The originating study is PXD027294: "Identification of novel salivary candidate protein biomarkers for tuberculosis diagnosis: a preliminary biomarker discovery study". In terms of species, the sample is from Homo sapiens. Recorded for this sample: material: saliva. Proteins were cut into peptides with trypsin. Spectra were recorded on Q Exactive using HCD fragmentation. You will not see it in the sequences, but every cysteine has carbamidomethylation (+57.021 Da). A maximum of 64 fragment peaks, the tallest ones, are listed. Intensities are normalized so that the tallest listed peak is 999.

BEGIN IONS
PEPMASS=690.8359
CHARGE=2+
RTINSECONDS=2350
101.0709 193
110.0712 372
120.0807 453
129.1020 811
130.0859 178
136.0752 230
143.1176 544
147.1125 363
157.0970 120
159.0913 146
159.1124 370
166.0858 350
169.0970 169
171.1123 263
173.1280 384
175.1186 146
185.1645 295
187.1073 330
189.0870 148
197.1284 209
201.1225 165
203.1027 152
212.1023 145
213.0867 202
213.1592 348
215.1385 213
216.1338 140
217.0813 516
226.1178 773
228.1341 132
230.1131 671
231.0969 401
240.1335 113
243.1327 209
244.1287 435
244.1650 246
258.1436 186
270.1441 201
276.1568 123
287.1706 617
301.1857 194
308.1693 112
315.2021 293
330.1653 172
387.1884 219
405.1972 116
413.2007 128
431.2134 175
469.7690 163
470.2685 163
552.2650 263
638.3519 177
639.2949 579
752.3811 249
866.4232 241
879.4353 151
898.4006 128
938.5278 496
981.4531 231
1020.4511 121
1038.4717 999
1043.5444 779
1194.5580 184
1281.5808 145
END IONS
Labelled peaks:
147.1125 y1 +K
276.1568 y2 +E
405.1972 y3 +E
552.2650 y4 +F
639.2949 y5 +S
752.3811 y6 +I
866.4232 y7 +N
981.4531 y8 +N(deam)
1038.4717 y9 +G
1194.5580 y11 +GV
187.1073 b2 +VS
244.1287 b3 +G
129.1020 y1-H2O
130.0859 y1-NH3
258.1436 y2-H2O
387.1884 y3-H2O
169.0970 b2-H2O
226.1178 b3-H2O
159.1124 a2
216.1338 a3
120.0807 immonium F
Suggested sequence: VSGVGN(deam)NISFEEK [probable]
PTMs: deamidation on N6
Bonds covered: 11 of 12
Stretches of unproven order: V1-S2